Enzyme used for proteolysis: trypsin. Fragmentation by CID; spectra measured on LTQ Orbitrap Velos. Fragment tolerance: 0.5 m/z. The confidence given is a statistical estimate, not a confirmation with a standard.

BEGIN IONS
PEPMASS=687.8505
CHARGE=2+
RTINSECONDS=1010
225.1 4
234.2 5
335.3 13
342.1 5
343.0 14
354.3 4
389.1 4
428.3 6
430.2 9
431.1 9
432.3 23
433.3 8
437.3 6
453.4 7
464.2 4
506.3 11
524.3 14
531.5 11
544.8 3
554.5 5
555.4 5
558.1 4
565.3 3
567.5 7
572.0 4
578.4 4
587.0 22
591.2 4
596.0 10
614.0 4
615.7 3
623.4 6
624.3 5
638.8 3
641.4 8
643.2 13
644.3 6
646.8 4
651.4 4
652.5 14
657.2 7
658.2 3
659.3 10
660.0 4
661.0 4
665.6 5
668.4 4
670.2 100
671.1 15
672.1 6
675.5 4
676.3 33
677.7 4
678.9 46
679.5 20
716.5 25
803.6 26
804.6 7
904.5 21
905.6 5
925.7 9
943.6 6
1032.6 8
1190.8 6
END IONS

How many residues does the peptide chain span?
Length: 13 residues.

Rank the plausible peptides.
ALGTQTSGQVQER [firm]

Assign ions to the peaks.
343.0 (b4); 432.3 (y3); 433.3 (y3 isotope); 453.4 (b5-H2O); 531.5 (y4); 554.5 (b6-H2O); 567.5 (y10 2+); 587.0 (y11-H2O 2+); 596.0 (y11 2+); 652.5 (y12 2+); 659.3 (b7 or y5); 678.9 (precursor-H2O 2+); 716.5 (y6 or b8); 803.6 (y7); 804.6 (y7 isotope); 904.5 (y8); 905.6 (y8 isotope); 925.7 (b10-H2O); 943.6 (b10); 1032.6 (y9); 1190.8 (y11)

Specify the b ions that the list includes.
b4 and b10.